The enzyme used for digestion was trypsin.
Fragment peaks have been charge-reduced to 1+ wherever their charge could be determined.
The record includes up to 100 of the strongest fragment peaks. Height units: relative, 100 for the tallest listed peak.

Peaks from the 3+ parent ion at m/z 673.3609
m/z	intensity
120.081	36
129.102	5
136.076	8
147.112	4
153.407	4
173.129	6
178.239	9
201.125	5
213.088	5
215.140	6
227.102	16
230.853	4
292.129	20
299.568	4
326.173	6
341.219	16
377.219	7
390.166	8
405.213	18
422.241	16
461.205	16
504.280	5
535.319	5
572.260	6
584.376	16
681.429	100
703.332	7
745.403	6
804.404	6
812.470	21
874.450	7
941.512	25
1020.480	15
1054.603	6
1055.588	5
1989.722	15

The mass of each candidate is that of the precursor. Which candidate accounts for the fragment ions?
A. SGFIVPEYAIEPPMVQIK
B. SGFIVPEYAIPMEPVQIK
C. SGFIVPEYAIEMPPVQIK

C
The counts of b and y ions that match are 7 for A, 7 for B and 10 for C.

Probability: 99%
Peak annotations: 120.081 is imm F, 129.102 is y1-H2O, 136.076 is imm Y, 147.112 is y1, 227.102 is PE internal, 292.129 is b3, 326.173 is VPE internal, 341.219 is y6++, 377.219 is a4, 390.166 is PEY internal, 405.213 is b4, 422.241 is PPVQ internal, 461.205 is PEYA internal, 504.280 is b5, 584.376 is y5, 681.429 is y6, 703.332 is PEYAIE internal, 812.470 is y7, 941.512 is y8, 1054.603 is y9